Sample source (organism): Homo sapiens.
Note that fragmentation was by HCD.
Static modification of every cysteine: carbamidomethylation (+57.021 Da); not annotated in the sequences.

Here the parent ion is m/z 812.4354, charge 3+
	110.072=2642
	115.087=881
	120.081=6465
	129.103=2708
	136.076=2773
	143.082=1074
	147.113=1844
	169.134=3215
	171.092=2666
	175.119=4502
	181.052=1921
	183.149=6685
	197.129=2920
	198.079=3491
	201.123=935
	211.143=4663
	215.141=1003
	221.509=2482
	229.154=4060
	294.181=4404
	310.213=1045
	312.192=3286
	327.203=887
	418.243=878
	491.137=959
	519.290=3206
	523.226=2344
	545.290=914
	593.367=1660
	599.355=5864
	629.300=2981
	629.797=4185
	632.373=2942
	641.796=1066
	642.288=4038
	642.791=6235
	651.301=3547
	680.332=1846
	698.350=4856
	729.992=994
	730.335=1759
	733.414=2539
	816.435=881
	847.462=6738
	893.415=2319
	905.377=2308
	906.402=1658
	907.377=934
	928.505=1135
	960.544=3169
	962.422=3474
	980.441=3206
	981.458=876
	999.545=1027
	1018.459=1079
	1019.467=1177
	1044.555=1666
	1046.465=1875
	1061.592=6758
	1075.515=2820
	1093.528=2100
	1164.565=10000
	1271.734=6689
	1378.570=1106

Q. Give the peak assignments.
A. 175.119 y1 | 418.243 y4 | 519.290 y5 | 632.373 y6 | 733.414 y7 | 847.462 y8 | 960.544 y9 | 1061.592 y10 | 1271.734 y12 | 143.082 b1 | 327.203 b3 | 893.415 b8 | 980.441 b9 | 1093.528 b10 | 1164.565 b11 | 1044.555 y10-NH3 | 962.422 b9-H2O | 1075.515 b10-H2O | 115.087 a1 | 294.181 internal PIT-H2O | 312.192 internal PIT | 110.072 imm. H

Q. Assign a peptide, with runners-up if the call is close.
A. (+43.01)-VIAEHANDSLAPITLNTITAATR - almost certain

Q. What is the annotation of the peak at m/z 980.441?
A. The identity of the m/z 980.441 peak is b9: the first 9 residues (VIAEHANDS), charge 1+.